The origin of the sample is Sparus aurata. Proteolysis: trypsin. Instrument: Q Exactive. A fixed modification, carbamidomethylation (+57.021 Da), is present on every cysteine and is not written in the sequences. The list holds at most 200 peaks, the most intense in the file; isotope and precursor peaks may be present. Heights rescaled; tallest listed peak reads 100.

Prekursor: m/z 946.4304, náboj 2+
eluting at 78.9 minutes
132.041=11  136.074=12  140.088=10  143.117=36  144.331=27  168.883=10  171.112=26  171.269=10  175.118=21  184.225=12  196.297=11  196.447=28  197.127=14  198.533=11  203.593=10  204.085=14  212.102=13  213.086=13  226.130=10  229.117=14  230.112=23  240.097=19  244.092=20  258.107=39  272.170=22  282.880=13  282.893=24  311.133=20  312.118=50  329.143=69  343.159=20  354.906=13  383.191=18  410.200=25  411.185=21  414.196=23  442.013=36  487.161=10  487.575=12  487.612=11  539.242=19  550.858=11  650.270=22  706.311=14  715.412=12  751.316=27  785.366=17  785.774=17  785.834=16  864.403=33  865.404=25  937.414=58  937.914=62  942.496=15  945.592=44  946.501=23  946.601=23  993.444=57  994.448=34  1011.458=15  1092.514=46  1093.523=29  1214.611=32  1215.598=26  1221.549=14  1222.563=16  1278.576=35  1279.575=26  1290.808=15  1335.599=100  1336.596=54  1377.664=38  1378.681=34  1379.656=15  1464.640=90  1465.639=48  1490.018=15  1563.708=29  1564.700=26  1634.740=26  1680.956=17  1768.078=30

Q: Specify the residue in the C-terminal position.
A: It is arginine (R).

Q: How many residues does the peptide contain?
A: 17 residues long.

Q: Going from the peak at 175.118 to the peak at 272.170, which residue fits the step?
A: The two peaks differ by 97.052; this matches proline (P), residue mass 97.053.

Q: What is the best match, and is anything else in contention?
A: QEAVEGGEVELTCMSPR
ID confidence: secure, 99%

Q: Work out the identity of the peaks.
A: 143.117 [internal AV-CO] | 171.112 [internal AV] | 175.118 [y_1] | 229.117 [internal VE] | 230.112 [a_2] | 240.097 [b_2-H2O] | 244.092 [internal EGG] | 258.107 [b_2] | 272.170 [y_2] | 311.133 [b_3-H2O] | 312.118 [b_3-NH3] | 329.143 [b_3] | 343.159 [internal VEGG] | 410.200 [b_4-H2O] | 411.185 [b_4-NH3] | 539.242 [b_5-H2O] | 650.270 [y_5] | 751.316 [y_6] | 864.403 [y_7] | 865.404 [y_7 13C] | 937.414 [prec-H2O++] | 937.914 [prec-H2O++ 13C] | 993.444 [y_8] | 994.448 [y_8 13C] | 1092.514 [y_9] | 1093.523 [y_9 13C] | 1221.549 [y_10] | 1278.576 [y_11] | 1279.575 [y_11 13C] | 1335.599 [y_12] | 1336.596 [y_12 13C] | 1464.640 [y_13] | 1465.639 [y_13 13C] | 1563.708 [y_14] | 1564.700 [y_14 13C] | 1634.740 [y_15]